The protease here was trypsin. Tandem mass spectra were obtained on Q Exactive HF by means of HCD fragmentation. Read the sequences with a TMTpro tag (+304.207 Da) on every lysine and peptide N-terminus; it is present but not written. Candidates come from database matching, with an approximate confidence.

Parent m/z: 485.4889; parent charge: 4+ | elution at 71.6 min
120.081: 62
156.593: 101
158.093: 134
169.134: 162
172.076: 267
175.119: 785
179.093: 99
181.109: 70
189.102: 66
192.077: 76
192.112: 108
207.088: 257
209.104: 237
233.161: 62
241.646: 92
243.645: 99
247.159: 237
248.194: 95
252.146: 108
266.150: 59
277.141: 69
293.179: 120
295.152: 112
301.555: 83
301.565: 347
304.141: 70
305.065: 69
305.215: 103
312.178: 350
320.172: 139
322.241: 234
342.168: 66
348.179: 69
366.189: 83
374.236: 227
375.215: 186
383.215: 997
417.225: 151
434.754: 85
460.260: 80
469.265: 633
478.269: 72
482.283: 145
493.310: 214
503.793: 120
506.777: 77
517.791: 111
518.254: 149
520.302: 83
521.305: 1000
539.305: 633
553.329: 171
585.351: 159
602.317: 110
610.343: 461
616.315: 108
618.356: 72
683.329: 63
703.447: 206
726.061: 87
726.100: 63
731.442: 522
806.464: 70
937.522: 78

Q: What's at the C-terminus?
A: It is arginine (R).

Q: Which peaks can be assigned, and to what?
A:
175.12 y1+
312.18 y2+
156.59 y2++
383.22 y3+
192.11 y3++
482.28 y4+
241.65 y4++
539.31 y5+
610.34 y6+
806.46 y8+
158.09 y1-NH3+
295.15 y2-NH3+
366.19 y3-NH3+
506.78 y10-H3PO4++
521.31 b2-H3PO4+
618.36 b3-H3PO4+
731.44 b4-H3PO4+
434.75 b5-H3PO4++
518.25 b6-H3PO4++
616.32 b8-H3PO4++
181.11 int(AH-CO)
209.10 int(AH)
305.07 int(HS[Phospho])
120.08 imm. F
305.22 whole tag

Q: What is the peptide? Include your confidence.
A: S[Phospho]FPLHS[Phospho]PVAGVAHR (confidence 99%)

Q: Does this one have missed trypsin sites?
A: No missed sites.